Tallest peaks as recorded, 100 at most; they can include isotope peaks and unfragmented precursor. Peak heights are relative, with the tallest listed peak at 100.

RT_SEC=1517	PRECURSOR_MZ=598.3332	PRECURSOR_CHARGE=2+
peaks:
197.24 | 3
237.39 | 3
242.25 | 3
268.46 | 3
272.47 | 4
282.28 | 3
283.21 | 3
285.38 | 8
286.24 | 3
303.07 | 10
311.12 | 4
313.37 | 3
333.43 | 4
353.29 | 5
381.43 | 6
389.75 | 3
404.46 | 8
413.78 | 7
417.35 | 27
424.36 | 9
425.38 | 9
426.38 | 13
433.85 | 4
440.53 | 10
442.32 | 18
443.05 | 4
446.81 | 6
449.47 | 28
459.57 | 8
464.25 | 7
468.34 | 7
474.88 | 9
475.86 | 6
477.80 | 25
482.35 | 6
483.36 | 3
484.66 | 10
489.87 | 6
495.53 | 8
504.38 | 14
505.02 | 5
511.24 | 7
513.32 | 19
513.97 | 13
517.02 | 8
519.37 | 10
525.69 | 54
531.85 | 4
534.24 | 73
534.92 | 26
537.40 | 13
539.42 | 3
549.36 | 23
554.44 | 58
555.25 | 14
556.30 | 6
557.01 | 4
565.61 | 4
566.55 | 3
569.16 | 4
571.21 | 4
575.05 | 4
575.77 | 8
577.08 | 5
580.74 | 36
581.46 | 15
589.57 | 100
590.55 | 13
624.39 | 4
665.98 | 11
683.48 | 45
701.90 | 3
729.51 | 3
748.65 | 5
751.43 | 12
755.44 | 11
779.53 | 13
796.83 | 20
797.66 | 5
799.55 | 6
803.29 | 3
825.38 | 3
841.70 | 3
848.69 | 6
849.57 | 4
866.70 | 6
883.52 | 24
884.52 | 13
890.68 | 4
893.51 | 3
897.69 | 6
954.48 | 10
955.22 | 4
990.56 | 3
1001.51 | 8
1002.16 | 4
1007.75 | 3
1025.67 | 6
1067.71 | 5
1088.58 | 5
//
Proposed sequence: VAAASIEHNRK
Posterior probability: 0.99
Modified residues: none | Intensity explained: 40% | Bonds covered: 8 of 10 | Measured neutral mass: 1194.652 Da | Residues whose order the peaks leave open: V1-A2, S5-I6
Identified fragments:
- y3, 417.35
- y4, 554.44
- y5, 683.48
- y7, 883.52
- y7++, 442.32
- y8, 954.48
- y8++, 477.80
- y9, 1025.67
- b3, 242.25
- b4, 313.37
- b6, 513.32
- b8, 779.53
- b9, 893.51
- b10++, 525.69
- y4-NH3, 537.40
- b7-H2O, 624.39
- precursor-H2O++, 589.57
- y4 13C, 555.25
- y7 13C, 884.52

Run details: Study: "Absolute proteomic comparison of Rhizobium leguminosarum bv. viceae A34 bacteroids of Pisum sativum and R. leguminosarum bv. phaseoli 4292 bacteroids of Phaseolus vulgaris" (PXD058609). Sample details: material: root nodule bacteroids. The proteins underwent trypsin digestion. Spectra were acquired by CID fragmentation; the instrument was LTQ Orbitrap. The fragment scans are low resolution (about ±0.5 m/z).